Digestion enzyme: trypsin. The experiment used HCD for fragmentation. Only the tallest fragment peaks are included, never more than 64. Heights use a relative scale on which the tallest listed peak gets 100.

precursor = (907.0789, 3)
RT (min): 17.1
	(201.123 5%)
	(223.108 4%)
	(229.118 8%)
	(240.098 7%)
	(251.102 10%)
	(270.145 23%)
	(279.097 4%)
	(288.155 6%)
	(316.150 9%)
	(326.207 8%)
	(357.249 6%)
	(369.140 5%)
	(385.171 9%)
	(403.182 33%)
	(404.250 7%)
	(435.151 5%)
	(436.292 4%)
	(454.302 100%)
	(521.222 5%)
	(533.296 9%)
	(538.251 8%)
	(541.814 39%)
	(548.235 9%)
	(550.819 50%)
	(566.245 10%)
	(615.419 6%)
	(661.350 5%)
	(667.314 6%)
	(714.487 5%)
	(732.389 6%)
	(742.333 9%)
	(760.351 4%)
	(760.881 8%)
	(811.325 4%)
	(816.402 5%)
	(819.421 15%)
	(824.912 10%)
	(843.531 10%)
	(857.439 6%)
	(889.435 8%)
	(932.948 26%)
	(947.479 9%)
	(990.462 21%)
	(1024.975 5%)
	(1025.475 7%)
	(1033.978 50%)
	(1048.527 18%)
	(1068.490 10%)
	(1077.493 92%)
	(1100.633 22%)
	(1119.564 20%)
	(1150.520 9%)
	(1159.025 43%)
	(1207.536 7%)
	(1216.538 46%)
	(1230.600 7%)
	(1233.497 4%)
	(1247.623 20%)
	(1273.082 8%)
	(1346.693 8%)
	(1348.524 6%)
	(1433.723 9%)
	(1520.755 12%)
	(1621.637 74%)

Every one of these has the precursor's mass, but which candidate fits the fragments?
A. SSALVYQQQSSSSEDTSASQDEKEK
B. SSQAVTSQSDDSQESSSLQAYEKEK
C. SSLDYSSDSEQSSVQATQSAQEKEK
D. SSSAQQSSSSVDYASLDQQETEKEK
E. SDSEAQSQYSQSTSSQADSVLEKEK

It is C, SSLDYSSDSEQSSVQATQSAQEKEK. Tally of matched b and y ions: 3 for A, 3 for B, 25 for C, 4 for D and 2 for E.

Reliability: secure, 99%
Explained peaks: 201.123 [int SL]; 223.108 [int YS-CO]; 229.118 [int LD]; 251.102 [int YS]; 270.145 [b3-H2O]; 279.097 [int DY]; 288.155 [b3]; 316.150 [int SLD]; 385.171 [b4-H2O]; 403.182 [b4]; 404.250 [y3]; 533.296 [y4]; 538.251 [a5]; 548.235 [b5-H2O]; 566.245 [b5]; 661.350 [y5]; 732.389 [y6]; 760.881 [y14²⁺]; 816.402 [y15-NH3²⁺]; 819.421 [y7]; 824.912 [y15²⁺]; 889.435 [y16²⁺]; 932.948 [y17²⁺]; 947.479 [y8]; 990.462 [y18²⁺]; 1024.975 [y19-H2O²⁺]; 1025.475 [y19-H2O²⁺+i]; 1033.978 [y19²⁺]; 1048.527 [y9]; 1068.490 [y20-H2O²⁺]; 1077.493 [y20²⁺]; 1119.564 [y10]; 1150.520 [y21-NH3²⁺]; 1159.025 [y21²⁺]; 1207.536 [y22-H2O²⁺]; 1216.538 [y22²⁺]; 1230.600 [y11-NH3]; 1247.623 [y11]; 1273.082 [y23²⁺]; 1346.693 [y12]; 1433.723 [y13]; 1520.755 [y14]